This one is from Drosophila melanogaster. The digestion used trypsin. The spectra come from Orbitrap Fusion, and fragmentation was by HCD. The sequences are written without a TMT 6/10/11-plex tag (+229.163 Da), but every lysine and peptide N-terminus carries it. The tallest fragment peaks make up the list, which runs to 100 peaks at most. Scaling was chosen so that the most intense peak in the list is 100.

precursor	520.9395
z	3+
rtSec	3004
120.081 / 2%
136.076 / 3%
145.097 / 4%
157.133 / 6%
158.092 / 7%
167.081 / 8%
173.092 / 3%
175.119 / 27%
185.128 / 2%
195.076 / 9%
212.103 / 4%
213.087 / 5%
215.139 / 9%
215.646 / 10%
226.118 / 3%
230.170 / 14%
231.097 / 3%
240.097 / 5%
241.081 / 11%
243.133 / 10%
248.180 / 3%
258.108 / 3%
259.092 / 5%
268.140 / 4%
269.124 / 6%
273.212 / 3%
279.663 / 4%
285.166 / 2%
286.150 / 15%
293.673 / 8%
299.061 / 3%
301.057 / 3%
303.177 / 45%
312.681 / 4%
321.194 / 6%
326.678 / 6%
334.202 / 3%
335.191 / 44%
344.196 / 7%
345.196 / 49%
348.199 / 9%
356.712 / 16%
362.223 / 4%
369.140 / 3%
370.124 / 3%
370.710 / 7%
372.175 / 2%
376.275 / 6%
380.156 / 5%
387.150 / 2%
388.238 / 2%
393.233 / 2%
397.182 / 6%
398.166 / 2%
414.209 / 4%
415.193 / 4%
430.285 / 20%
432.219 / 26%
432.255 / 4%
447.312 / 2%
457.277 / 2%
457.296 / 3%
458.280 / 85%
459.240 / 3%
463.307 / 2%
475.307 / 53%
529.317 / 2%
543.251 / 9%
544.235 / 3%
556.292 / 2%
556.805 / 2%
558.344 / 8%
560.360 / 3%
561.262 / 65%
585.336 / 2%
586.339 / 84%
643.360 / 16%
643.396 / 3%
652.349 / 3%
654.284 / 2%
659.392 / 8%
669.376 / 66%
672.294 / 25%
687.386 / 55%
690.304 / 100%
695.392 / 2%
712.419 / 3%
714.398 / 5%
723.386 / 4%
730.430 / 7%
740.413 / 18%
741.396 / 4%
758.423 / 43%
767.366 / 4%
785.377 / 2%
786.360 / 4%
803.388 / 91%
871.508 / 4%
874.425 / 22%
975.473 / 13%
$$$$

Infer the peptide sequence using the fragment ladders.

The precursor's neutral mass is 1559.797 Da, given m/z 520.9395 and charge 3+.

From a start of water plus a proton (19.018), the y ions read from the C-terminal end:
y1 175.119: +156.101 = R
y2 303.177: +128.058 = Q
y3 432.219: +129.042 = E
y4 561.262: +129.043 = E
y5 690.304: +129.042 = E
y6 803.388: +113.084 = L/I
y7 874.425: +71.037 = A
y8 975.473: +101.048 = T
What is left from the last y ion to MH+: 585.33 = a stretch that the mass alone does not identify

b series read N-terminus first; origin at a proton (1.007):
b1 345.196: +344.189 = D with the terminal +229.16
b2 458.280: +113.084 = L/I
b3 586.339: +128.059 = Q
b4 687.386: +101.047 = T
b5 758.423: +71.037 = A
b6 871.508: +113.085 = L/I

It matches DIQTALEEEQR, which is 1559.799 Da by calculation. Telling L from I takes more than these masses.

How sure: 0.99
Peak annotations: y1 = 175.12 | y2 = 303.18 | y3 = 432.22 | y4 = 561.26 | y5 = 690.30 | y6 = 803.39 | y7 = 874.43 | y8 = 975.47 | b1 = 345.20 | b2 = 458.28 | b3 = 586.34 | b4 = 687.39 | b5 = 758.42 | b6 = 871.51 | y1-NH3 = 158.09 | y2-H2O = 285.17 | y2-NH3 = 286.15 | y3-H2O = 414.21 | y3-NH3 = 415.19 | y4-H2O = 543.25 | y4-NH3 = 544.24 | y5-H2O = 672.29 | y6-H2O = 785.38 | y6-NH3 = 786.36 | b4-H2O = 669.38 | b5-H2O = 740.41 | b5-NH3 = 741.40 | a2 = 430.29 | a3 = 558.34 | a4 = 659.39 | a5 = 730.43 | internal-TA-CO = 145.10 | internal-AL-CO = 157.13 | internal-TA = 173.09 | internal-AL = 185.13 | internal-LE-CO = 215.14 | internal-EE-CO = 231.10 | internal-EQ-H2O = 240.10 | internal-EE-H2O = 241.08 | internal-LE = 243.13 | internal-EQ = 258.11 | internal-EE = 259.09 | internal-EEQ-H2O = 369.14 | internal-LEE = 372.18 | internal-EEQ = 387.15 | intact tag = 230.17